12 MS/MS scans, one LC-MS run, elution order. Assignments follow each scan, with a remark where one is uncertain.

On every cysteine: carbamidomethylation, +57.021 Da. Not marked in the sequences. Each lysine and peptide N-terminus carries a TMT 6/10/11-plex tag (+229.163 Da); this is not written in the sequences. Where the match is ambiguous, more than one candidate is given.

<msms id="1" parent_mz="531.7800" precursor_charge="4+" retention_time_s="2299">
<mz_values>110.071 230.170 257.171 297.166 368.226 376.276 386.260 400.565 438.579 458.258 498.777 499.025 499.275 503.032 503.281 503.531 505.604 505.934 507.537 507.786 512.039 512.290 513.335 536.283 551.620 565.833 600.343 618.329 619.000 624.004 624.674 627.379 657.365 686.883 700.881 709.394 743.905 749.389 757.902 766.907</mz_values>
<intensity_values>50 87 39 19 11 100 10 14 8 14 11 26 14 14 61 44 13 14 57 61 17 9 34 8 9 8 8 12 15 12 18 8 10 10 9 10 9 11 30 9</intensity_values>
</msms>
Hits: unassigned
Neutral mass: 2123.091 Da

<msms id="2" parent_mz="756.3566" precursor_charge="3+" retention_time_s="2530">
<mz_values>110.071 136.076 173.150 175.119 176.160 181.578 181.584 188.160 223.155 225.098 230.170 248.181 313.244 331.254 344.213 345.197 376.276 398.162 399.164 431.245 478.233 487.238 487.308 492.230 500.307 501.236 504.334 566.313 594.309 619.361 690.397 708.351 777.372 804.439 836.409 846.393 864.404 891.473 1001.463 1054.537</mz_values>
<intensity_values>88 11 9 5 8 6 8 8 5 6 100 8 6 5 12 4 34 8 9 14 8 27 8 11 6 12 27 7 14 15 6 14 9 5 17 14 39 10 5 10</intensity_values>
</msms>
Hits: {"NSYNS[Phospho]SHIYSNADQK as its M+1 isotope": 0.65, "NSYNSS[Phospho]HIYSNADQK as its M+1 isotope": 0.30}
Taxon: Plasmodium falciparum
Neutral mass: 2266.048 Da (M+1 peak)
Peak annotations for the leading candidate: 230.170 (intact tag), 110.071 (Imm-H), 864.404 (b6-H3PO4+), 376.276 (y1+), 504.334 (y2+), 619.361 (y3+), 708.351 (b4+), 431.245 (b2+), 594.309 (b3+), 501.236 (b7-H3PO4++), 344.213 (b1+), 136.076 (Imm-Y), 1054.537 (y7+), 891.473 (y6+), 777.372 (b5-H3PO4+), 478.233 (int IYSN), 487.308 (y2-NH3+), 566.313 (a3+), 690.397 (y4+), 225.098 (int SH), 1001.463 (b7-H3PO4+), 804.439 (y5+)

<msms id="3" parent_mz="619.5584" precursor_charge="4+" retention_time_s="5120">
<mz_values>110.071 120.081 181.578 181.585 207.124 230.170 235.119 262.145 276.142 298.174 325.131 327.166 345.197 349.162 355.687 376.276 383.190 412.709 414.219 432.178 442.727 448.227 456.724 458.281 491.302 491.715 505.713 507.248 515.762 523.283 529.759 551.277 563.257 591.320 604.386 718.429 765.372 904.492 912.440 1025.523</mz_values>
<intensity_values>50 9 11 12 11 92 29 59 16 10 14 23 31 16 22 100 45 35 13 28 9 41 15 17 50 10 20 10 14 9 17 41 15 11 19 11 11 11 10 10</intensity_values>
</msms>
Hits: {"DS[Phospho]HVDFIPHNVDANLDK as its M+1 isotope": 0.98}
Modifications: phosphorylation on S2
Monoisotopic mass: 2473.2044 Da
Backbone bonds with an ion: 9 of 16
Taxon: Plasmodium falciparum
Neutral mass: 2474.204 Da (M+1 peak)
Peak annotations: 376.276 (y1+), 230.170 (intact tag), 491.302 (y2+), 110.071 (Imm-H), 383.190 (b5-H3PO4++), 448.227 (int PHNV), 551.277 (b3-H3PO4+), 345.197 (b1+), 235.119 (int PH), 432.178 (b5++), 505.713 (b6++), 604.386 (y3+), 276.142 (b3-H3PO4++), 349.162 (int PHN), 456.724 (b6-H3PO4++), 563.257 (int PHNVD), 325.131 (b3++), 414.219 (b2-H3PO4+), 207.124 (int PH-CO), 904.492 (y6+), 765.372 (b5-H3PO4+), 718.429 (y4+), 1025.523 (b7-H3PO4+), 912.440 (b6-H3PO4+), 120.081 (Imm-F)

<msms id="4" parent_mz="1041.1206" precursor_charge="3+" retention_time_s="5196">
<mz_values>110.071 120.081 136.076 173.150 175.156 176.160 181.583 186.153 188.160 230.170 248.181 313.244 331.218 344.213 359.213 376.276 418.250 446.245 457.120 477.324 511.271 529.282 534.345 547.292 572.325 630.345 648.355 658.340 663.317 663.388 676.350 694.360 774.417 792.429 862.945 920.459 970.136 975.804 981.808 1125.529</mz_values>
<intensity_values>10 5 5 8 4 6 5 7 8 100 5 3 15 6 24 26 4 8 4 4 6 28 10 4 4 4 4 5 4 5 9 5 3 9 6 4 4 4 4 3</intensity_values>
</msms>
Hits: {"ESTFPS[Phospho]EDDVT[Phospho]FRQNADEEGTK as its M+1 isotope": 0.90}
Modifications: phosphorylation on S6 and phosphorylation on T11
Monoisotopic mass: 3119.3415 Da
Backbone bonds with an ion: 9 of 21
Taxon: Plasmodium falciparum
Neutral mass: 3120.340 Da (M+1 peak)
Peak annotations: 230.170 (intact tag), 529.282 (b3-H2O+), 376.276 (y1+), 359.213 (b1+), 331.218 (a1+), 534.345 (y3+), 676.350 (b4-H2O+), 792.429 (y5+), 446.245 (b2+), 694.360 (b4+), 120.081 (Imm-F), 663.388 (y4+), 477.324 (y2+), 547.292 (b3+), 418.250 (a2+), 774.417 (y5-H2O+)

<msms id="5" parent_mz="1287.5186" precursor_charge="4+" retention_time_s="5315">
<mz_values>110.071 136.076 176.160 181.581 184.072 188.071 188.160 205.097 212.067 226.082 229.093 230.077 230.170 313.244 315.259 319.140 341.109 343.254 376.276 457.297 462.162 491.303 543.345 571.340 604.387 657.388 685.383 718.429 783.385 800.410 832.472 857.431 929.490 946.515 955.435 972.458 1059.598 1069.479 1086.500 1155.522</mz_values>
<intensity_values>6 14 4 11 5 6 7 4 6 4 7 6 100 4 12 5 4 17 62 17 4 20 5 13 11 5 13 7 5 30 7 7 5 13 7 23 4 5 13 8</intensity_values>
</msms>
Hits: {"LNNNDGDNS[Phospho]YDNENDM[Oxidation]INNDYNERHS[Phospho]GNNS[Phospho]YINNNLDK": 0.15, "LNNNDGDNS[Phospho]YDNENDM[Oxidation]INNDY[Phospho]NERHS[Phospho]GNNSYINNNLDK": 0.10, "LNNNDGDNS[Phospho]YDNENDM[Oxidation]INNDY[Phospho]NERHSGNNS[Phospho]YINNNLDK": 0.10, "LNNNDGDNS[Phospho]Y[Phospho]DNENDM[Oxidation]INNDYNERHS[Phospho]GNNSYINNNLDK": 0.05}
Neutral mass: 5146.045 Da
Peak annotations for the leading candidate: 230.170 (intact tag), 376.276 (y1+), 800.410 (b5+), 972.458 (b7+), 491.303 (y2+), 457.297 (b2+), 343.254 (b1+), 136.076 (Imm-Y), 1086.500 (b8+), 571.340 (b3+), 946.515 (y6+), 685.383 (b4+), 315.259 (a1+), 604.387 (y3+), 1155.522 (b9-H3PO4+), 832.472 (y5+), 718.429 (y4+), 857.431 (b6+), 229.093 (int NN), 955.435 (b7-NH3+), 230.077 (int ND), 110.071 (Imm-H), 929.490 (y6-NH3+), 783.385 (b5-NH3+), 657.388 (a4+), 1069.479 (b8-NH3+), 543.345 (a3+), 1059.598 (y7+)

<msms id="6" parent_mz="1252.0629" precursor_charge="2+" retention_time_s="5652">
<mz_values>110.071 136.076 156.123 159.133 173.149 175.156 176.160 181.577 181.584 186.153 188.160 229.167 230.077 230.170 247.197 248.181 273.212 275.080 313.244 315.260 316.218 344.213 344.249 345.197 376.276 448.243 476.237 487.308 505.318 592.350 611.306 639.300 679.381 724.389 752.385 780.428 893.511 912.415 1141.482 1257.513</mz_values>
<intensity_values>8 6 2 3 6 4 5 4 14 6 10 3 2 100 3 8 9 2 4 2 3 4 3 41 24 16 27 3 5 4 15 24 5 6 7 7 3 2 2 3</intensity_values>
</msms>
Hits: {"DMYICNDDS[Phospho]SVITSSEK as its M+1 isotope": 0.65, "DMYICNDDSS[Phospho]VITSSEK as its M+1 isotope": 0.35}
Taxon: Plasmodium falciparum
Neutral mass: 2502.111 Da (M+1 peak)
Peak annotations for the leading candidate: 230.170 (intact tag), 345.197 (b1+), 476.237 (b2+), 639.300 (b3+), 376.276 (y1+), 448.243 (a2+), 611.306 (a3+), 752.385 (b4+), 780.428 (y5+), 136.076 (Imm-Y), 724.389 (a4+), 505.318 (y2+), 679.381 (y4+), 592.350 (y3+), 487.308 (y2-H2O+), 893.511 (y6+), 912.415 (b5+), 275.080 (int CN), 1141.482 (b7+), 230.077 (int ND)

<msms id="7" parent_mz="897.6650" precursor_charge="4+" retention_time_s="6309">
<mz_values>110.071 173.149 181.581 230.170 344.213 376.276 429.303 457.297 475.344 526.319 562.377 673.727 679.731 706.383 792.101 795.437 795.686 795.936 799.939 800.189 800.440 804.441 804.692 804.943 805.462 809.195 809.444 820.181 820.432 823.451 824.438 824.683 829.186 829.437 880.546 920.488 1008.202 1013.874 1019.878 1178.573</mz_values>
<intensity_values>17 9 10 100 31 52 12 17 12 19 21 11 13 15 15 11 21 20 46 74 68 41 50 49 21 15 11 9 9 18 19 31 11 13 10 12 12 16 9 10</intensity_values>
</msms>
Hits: {"NLS[Phospho]LS[Phospho]DNS[Phospho]LKKS[Phospho]DEEDNESVK": 0.90}
Modifications: phosphorylation on S3, phosphorylation on S5, phosphorylation on S8 and phosphorylation on S12
Monoisotopic mass: 3586.6306 Da
Backbone bonds with an ion: 8 of 20
Taxon: Plasmodium falciparum
Neutral mass: 3586.631 Da
Peak annotations: 230.170 (intact tag), 376.276 (y1+), 344.213 (b1+), 805.462 (y5+), 562.377 (y3+), 526.319 (b3-H3PO4+), 457.297 (b2+), 475.344 (y2+), 920.488 (y6+), 429.303 (a2+), 1178.573 (y8+)

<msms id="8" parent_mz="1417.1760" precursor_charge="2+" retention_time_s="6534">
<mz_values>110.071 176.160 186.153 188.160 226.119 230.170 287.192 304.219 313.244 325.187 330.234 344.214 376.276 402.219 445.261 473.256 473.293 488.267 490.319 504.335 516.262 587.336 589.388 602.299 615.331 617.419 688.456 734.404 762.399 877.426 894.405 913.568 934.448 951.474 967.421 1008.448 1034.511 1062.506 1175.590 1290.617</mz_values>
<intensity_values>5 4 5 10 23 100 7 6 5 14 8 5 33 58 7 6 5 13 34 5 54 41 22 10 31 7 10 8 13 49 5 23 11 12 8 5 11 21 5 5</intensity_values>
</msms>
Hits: {"GDNVFDGQIN[Deamidated]GNES[Phospho]YPQVVNK": 0.90}
Modifications: deamidation on N10 and phosphorylation on S14
Monoisotopic mass: 2832.3373 Da
Backbone bonds with an ion: 15 of 20
Taxon: Plasmodium falciparum
Neutral mass: 2832.337 Da
Peak annotations: 230.170 (intact tag), 402.219 (b2+), 516.262 (b3+), 877.426 (b6+), 587.336 (a4+), 490.319 (y2+), 376.276 (y1+), 615.331 (b4+), 913.568 (y6+), 226.119 (int PQ), 589.388 (y3+), 1062.506 (b8+), 325.187 (int PQV), 762.399 (b5+), 488.267 (a3+), 934.448 (b7+), 1034.511 (a8+), 688.456 (y4+), 734.404 (a5+), 287.192 (b1+), 473.293 (y2-NH3+), 1290.617 (b10+), 1175.590 (b9+)

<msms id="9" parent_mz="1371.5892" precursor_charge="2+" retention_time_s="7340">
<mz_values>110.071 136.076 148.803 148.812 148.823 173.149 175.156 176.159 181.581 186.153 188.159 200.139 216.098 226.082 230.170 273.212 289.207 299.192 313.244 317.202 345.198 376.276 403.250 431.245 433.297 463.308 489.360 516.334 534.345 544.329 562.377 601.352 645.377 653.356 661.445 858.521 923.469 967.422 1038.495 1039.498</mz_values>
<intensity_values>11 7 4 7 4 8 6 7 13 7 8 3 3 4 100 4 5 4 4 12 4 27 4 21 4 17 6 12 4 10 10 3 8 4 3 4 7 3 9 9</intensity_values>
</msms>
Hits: {"SNITYDDS[Phospho]SS[Phospho]NNVS[Phospho]QVVSK": 0.35, "SNITYDDS[Phospho]S[Phospho]SNNVS[Phospho]QVVSK": 0.35, "SNITYDDSS[Phospho]S[Phospho]NNVS[Phospho]QVVSK": 0.25}
Taxon: Plasmodium falciparum
Neutral mass: 2741.164 Da
Peak annotations for the leading candidate: 230.170 (intact tag), 376.276 (y1+), 431.245 (b2+), 463.308 (y2+), 317.202 (b1+), 516.334 (a3+), 544.329 (b3+), 562.377 (y3+), 1039.498 (b7+ M+1), 1038.495 (b7+), 645.377 (b4+), 136.076 (Imm-Y), 923.469 (b6+), 289.207 (a1+), 403.250 (a2+), 858.521 (y6-H3PO4+), 661.445 (y4+)

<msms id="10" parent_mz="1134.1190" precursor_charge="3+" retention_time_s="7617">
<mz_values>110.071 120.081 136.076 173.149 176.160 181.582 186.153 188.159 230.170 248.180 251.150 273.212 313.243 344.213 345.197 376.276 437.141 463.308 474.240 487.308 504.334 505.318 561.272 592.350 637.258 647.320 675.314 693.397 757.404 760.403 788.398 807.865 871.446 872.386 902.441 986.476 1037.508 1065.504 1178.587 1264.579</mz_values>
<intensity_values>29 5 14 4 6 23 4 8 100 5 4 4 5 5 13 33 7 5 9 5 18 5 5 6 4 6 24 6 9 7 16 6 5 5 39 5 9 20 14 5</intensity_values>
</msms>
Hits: {"DESNLNYLHS[Phospho]DDEVFMDNS[Phospho]S[Phospho]DQK": 0.95}
Modifications: phosphorylation on S10, phosphorylation on S19 and phosphorylation on S20
Monoisotopic mass: 3399.3334 Da
Backbone bonds with an ion: 10 of 22
Taxon: Plasmodium falciparum
Neutral mass: 3399.335 Da
Peak annotations: 230.170 (intact tag), 902.441 (b6+), 376.276 (y1+), 110.071 (Imm-H), 675.314 (b4+), 1065.504 (b7+), 504.334 (y2+), 788.398 (b5+), 1178.587 (b8+), 136.076 (Imm-Y), 345.197 (b1+), 1037.508 (a7+), 474.240 (b2+), 760.403 (a5+), 807.865 (b12-H3PO4++), 647.320 (a4+), 487.308 (y2-NH3+), 561.272 (b3+), 872.386 (b13-H3PO4++), 120.081 (Imm-F), 251.150 (int LH)

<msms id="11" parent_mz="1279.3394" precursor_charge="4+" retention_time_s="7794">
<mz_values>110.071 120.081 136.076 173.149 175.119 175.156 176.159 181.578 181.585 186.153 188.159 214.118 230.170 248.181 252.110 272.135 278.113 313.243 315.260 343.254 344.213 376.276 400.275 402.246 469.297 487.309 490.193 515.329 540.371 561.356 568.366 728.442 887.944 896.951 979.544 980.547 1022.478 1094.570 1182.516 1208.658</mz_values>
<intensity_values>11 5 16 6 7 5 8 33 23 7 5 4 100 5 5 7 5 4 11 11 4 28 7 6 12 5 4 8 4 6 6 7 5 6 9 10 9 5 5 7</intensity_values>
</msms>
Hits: {"IGS[Phospho]VMS[Phospho]EIYNRNTDVDKSDES[Phospho]PLSEQNAEIDNHNVLINR": 0.10, "IGS[Phospho]VMSEIYNRNTDVDKSDES[Phospho]PLS[Phospho]EQNAEIDNHNVLINR": 0.10, "IGS[Phospho]VMSEIYNRNTDVDKS[Phospho]DES[Phospho]PLSEQNAEIDNHNVLINR": 0.10, "IGS[Phospho]VMSEIYNRNT[Phospho]DVDKSDES[Phospho]PLSEQNAEIDNHNVLINR": 0.05}
Neutral mass: 5113.328 Da
Peak annotations for the leading candidate: 230.170 (intact tag), 136.076 (Imm-Y), 469.297 (b3-H3PO4+), 343.254 (b1+), 110.071 (Imm-H), 315.260 (a1+), 980.547 (y8+ M+1), 979.544 (y8+), 515.329 (y4+), 728.442 (y6+), 175.119 (y1+), 272.135 (y2-NH3+), 400.275 (b2+), 402.246 (y3+), 568.366 (b4-H3PO4+), 1094.570 (y9+)

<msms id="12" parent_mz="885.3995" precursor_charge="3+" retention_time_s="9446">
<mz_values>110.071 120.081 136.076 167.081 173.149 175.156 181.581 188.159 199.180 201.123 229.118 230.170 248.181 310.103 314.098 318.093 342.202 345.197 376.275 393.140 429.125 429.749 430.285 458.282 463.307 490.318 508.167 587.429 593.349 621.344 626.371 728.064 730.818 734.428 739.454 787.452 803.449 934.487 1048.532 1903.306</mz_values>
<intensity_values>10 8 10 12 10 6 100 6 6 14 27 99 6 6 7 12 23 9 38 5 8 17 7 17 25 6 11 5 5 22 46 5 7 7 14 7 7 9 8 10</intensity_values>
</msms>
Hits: {"DLYLS[Phospho]MNDS[Phospho]EDELIYSK as its M+1 isotope": 0.99}
Modifications: phosphorylation on S5 and phosphorylation on S9
Monoisotopic mass: 2652.1725 Da
Backbone bonds with an ion: 8 of 16
Taxon: Plasmodium falciparum
Neutral mass: 2653.177 Da (M+1 peak)
Peak annotations: 230.170 (intact tag), 626.371 (y3+), 376.275 (y1+), 463.307 (y2+), 621.344 (b3+), 458.282 (b2+), 739.454 (y4+), 136.076 (Imm-Y), 345.197 (b1+), 934.487 (b6-H3PO4+), 1048.532 (b7-H3PO4+), 803.449 (b5-H3PO4+), 430.285 (a2+), 734.428 (b4+), 593.349 (a3+)

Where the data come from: Organism of origin: Plasmodium falciparum 3D7. The study examines the role of the calcium-dependent phosphatase PP7 in asexual blood-stage Plasmodium falciparum using a rapamycin-inducible DiCre gene disruption line. Schizonts from vehicle (DMSO) and rapamycin-treated PP7-HA:loxP parasites (five replicates each) were pooled into one TMT10plex set for phosphoproteomics, so each run mixes both conditions. Conditions of this sample: strain: 3D7 DiCre PP7-HA:loxP; material: schizonts (saponin-lysed parasite pellet); medium: RPMI 1640 with Albumax II in human erythrocytes; extract: SMOAC phosphopeptide enrichment, basic reversed-phase fractionation; tmt channels: vehicle (DMSO) vs rapamycin-induced PP7 disruption, 5 each; fraction: fraction 4. Peptides were produced with trypsin as the protease. Measured on Orbitrap Eclipse (HCD).